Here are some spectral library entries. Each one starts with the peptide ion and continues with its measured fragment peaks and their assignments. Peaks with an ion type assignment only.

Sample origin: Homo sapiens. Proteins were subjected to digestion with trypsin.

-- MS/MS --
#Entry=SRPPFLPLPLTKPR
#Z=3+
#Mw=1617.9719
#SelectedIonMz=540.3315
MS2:
	175.118,"228" y1
	501.316,"173" y4
	585.316,"245" b5
	614.394,"89" y5
	670.405,"68" a6
	698.401,"443" b6
	711.451,"999" y6
	795.454,"181" b7
	908.533,"114" b8
	921.596,"179" y8
Confidence: 99%